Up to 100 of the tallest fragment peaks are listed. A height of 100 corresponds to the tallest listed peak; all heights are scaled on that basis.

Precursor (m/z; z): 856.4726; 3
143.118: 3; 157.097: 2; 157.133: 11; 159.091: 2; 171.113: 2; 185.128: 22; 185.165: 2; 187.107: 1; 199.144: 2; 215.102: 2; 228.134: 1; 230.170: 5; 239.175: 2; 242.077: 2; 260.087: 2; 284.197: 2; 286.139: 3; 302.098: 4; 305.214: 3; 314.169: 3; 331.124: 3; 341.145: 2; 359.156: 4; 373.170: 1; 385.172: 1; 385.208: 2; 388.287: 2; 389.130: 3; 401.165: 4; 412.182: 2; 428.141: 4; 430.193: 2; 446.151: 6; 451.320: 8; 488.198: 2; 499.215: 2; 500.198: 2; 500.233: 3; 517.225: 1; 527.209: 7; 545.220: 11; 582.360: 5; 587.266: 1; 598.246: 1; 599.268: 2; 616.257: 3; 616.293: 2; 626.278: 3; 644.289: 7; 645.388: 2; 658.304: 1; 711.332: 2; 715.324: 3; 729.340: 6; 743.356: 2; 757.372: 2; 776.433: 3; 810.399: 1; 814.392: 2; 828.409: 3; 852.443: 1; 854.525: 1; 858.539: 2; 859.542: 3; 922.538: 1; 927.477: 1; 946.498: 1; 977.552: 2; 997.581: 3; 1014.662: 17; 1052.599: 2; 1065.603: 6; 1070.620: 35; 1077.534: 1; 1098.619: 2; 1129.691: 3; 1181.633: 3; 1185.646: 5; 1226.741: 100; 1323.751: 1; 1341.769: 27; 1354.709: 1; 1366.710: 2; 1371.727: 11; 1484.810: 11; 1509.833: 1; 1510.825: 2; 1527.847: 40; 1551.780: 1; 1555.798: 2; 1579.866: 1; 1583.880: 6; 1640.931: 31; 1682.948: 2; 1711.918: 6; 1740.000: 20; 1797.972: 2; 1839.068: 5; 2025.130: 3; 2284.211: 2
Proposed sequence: IAVGSDADVVIWDPDK(tmtpro)MK(tmtpro)
Est. probability: 0.99
PTMs: a TMTpro tag on K16 and a TMTpro tag on K18
Calculated mass: 2566.3962 Da
Precursor mass error: -0.1 ppm
Intensity explained: 65%
Bonds covered: 14 of 17
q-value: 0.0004
Protein: Dihydropyrimidinase-related protein 1 (Crmp1, Q62950)
Position in protein: 401-418
Observed mass: 2566.396 Da
Ions assigned:
int(AV-CO)	143.118
int(VG)	157.097
a2	157.133
immonium W	159.091
int(AV)	171.113
b2	185.128
int(DV-CO)	187.107
int(VV)	199.144
int(DV)	215.102
int(AVG)	228.134
int(GSD-H2O)	242.077
int(GSD)	260.087
b3	284.197
int(ADV)	286.139
int(DAD)	302.098
whole tag	305.214
int(DVV)	314.169
int(GSDA)	331.124
int(VGSD)	359.156
int(ADVV)	385.208
int(SDAD)	389.130
int(DADV)	401.165
y1	451.320
y2	582.360
int(PDK(tmtpro))	645.388
b8-H2O	711.332
b8	729.340
int(PDK(tmtpro)M)	776.433
b9-H2O	810.399
b9	828.409
b10	927.477
y11(2+)	977.552
y3	1014.662
y4	1129.691
y5	1226.741
y6-H2O	1323.751
y6	1341.769
y7-H2O	1509.833
y7-NH3	1510.825
y7	1527.847
y8	1640.931
y9	1740.000
y10	1839.068
y12	2025.130
y15	2284.211

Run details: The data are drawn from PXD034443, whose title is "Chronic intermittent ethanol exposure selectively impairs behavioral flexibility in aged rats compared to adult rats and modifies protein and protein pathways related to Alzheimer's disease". Species sampled: Rattus norvegicus. Experimental condition: material: hippocampus; time: young adult (8 weeks old at start); tmt mix: ethanol gavage and water gavage rats; fraction: 22. The proteins had been digested by trypsin. Measured on Q Exactive HF.